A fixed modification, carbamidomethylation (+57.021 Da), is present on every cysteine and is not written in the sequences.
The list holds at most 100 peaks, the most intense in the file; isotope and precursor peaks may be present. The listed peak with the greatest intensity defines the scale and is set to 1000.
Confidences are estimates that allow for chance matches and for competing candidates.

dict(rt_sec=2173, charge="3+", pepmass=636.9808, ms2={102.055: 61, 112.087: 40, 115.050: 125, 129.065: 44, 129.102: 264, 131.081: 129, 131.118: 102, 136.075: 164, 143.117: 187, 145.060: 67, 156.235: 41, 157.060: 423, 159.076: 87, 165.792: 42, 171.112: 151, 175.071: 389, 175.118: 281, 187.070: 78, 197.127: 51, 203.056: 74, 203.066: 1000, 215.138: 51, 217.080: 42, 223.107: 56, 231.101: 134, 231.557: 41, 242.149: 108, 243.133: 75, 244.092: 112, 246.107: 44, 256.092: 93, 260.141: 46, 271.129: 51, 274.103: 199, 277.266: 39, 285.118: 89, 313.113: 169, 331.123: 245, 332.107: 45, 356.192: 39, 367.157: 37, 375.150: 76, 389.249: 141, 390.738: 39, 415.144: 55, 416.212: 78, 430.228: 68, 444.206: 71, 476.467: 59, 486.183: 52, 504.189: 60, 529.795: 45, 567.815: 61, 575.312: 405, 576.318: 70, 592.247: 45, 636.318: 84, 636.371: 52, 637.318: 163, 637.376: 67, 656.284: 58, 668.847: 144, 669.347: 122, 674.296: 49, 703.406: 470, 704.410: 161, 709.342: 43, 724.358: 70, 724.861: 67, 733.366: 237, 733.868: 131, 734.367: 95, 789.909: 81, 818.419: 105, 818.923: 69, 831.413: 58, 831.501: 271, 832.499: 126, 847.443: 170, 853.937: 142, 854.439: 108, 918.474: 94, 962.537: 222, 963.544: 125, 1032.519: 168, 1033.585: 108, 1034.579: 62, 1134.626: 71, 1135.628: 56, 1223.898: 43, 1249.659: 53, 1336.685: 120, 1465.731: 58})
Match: SDAGLESDTAMKKGETLR (confidence 99%)
PTMs: none
Elemental formula: C77H133N23O31S
Monoisotopic mass: 1907.9259 Da
Precursor mass error: -2.8 ppm
Cleavages seen: 14 of 17
Protein: Nucleolar RNA helicase 2 (DDX21, Q9NR30)
Taxon: Homo sapiens
Measured neutral mass: 1907.921 Da
Labelled peaks: 102.055 = Imm-E; 112.087 = Imm-R-NH3; 129.065 = int. AG; 143.117 = int. GL-CO; 159.076 = int. DA-CO; 171.112 = int. GL; 175.071 = a2; 175.118 = y1; 187.070 = int. DA; 197.127 = int. TL-H2O; 203.066 = b2; 215.138 = int. TL; 217.080 = int. ES; 242.149 = int. AGL; 243.133 = int. LE; 244.092 = int. DAG; 246.107 = a3; 256.092 = b3-H2O; 260.141 = int. MK; 274.103 = b3; 313.113 = b4-H2O; 331.123 = b4; 332.107 = int. ESD; 375.150 = int. SDTA; 389.249 = y3; 416.212 = a5; 444.206 = b5; 567.815 = y10^2; 575.312 = y5; 576.318 = y5 iso1; 668.847 = y12^2; 669.347 = y12^2 iso1; 703.406 = y6; 704.410 = y6 iso1; 724.358 = y13-H2O^2; 724.861 = y13-H2O^2 iso1; 733.366 = y13^2; 733.868 = y13^2 iso1; 734.367 = y13^2 iso2; 789.909 = y14^2; 818.419 = y15^2; 818.923 = y15^2 iso1; 831.501 = y7; 832.499 = y7 iso1; 853.937 = y16^2; 854.439 = y16^2 iso1; 962.537 = y8; 963.544 = y8 iso1; 1033.585 = y9; 1134.626 = y10; 1135.628 = y10 iso1; 1249.659 = y11; 1336.685 = y12; 1465.731 = y13

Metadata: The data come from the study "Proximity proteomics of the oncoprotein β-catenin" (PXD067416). The sample comes from Homo sapiens. Sample details: strain: HEK293T; material: cells, streptavidin pull-down of biotinylated proteins; treatment: biotin; dose: 500 µM biotin; time: 3 h biotin labelling; medium: DMEM with 10% fetal bovine serum. Protease used: trypsin. Mass spectrometer: LTQ Orbitrap Velos. Fragmentation method: HCD.